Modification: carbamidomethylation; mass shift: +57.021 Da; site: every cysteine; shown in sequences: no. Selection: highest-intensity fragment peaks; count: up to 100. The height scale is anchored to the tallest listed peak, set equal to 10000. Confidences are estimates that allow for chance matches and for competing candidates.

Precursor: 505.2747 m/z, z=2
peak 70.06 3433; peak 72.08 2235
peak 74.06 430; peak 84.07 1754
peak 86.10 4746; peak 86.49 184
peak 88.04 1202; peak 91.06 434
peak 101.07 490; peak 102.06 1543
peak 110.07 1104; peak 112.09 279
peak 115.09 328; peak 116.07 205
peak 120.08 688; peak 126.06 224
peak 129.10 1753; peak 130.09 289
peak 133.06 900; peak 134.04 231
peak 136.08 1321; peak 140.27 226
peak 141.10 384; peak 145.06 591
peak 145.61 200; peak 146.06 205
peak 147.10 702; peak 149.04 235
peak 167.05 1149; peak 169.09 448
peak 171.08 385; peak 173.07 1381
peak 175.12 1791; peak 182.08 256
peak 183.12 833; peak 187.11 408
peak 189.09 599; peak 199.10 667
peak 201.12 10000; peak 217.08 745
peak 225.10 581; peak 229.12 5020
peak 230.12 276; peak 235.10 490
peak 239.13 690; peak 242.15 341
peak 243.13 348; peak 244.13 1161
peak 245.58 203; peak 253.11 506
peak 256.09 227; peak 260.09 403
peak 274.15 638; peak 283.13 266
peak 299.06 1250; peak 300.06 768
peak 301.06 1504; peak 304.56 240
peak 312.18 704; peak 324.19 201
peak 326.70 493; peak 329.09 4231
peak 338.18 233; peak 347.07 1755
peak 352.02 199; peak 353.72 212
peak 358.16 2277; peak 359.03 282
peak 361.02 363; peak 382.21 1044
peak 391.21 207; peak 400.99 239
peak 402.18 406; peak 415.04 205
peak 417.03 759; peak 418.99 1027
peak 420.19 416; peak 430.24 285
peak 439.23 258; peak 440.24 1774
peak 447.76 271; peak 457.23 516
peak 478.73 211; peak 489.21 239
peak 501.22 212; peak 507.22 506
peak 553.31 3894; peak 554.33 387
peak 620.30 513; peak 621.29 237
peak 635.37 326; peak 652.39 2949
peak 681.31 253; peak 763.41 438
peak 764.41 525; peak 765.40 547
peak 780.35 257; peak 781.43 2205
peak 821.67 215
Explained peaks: 201.12: a2, 229.12: b2, 86.10: immonium L/I, 553.31: y4, 652.39: y5, 358.16: b3, 72.08: immonium V, 781.43: y6, 175.12: y1, 440.24: y3, 102.06: immonium E, 88.04: a1, 110.07: immonium H, 382.21: y6-H2O++, 312.18: y2, 764.41: y6-NH3, 457.23: b4, 326.70: y5++, 101.07: immonium Q, 763.41: y6-H2O, 243.13: int(LE), 242.15: int(IQ), 635.37: y5-NH3, 112.09: immonium R-NH3, 447.76: y7++, 439.23: b4-H2O
Peptide call: DLEVIQHR
Posterior probability: 99%
Mods: none
Elemental formula: C43H72N14O14
Precursor error: -0.4 ppm
Explained intensity: 51%
Bonds covered: 7 of 7
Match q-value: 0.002
Source protein: Spectrin beta chain, non-erythrocytic 1 (Sptbn1, Q62261)
Measured neutral mass: 1008.535 Da
Termini: one end was not made by the enzyme
Order not fixed by the main ion series: none

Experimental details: Sample: Mus musculus. The sample: strain: C57BL/6N; material: colonic mucus, MUC2 gel band; genotype: wild type. Proteins were proteolysed with trypsin. The peptides were measured on Q Exactive HF.